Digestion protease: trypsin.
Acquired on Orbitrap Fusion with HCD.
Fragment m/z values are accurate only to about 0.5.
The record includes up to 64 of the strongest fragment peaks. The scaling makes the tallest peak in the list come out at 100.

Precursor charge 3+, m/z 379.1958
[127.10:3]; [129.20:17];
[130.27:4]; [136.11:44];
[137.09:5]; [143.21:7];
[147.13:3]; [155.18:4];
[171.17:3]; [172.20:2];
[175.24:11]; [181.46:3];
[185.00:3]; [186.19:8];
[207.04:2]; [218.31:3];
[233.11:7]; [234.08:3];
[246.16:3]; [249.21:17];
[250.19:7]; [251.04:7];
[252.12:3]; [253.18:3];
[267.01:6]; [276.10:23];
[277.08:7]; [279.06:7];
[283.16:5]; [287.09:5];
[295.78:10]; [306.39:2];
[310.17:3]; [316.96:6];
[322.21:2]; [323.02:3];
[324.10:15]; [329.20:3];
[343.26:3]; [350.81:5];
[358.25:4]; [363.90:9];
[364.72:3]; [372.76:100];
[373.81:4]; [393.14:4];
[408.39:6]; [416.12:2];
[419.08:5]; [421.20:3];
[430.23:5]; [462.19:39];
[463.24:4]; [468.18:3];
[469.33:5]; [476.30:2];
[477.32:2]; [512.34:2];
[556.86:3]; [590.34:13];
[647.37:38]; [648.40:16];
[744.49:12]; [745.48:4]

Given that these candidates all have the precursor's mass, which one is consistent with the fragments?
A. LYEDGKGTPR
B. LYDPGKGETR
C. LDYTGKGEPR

Final answer: B, LYDPGKGETR.

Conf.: 0.99
Peak annotations: imm(Y) at 136.11; y1 at 175.24; a2 or y7+++ at 249.21; y2 at 276.10; y5++ at 295.78; y6++ at 324.10; y7-H2O++ at 363.90; y7++ at 372.76; y4 at 462.19; y4 M+1 at 463.24; y5 at 590.34; y6 at 647.37; y6 M+1 at 648.40; y7 at 744.49; y7 M+1 at 745.48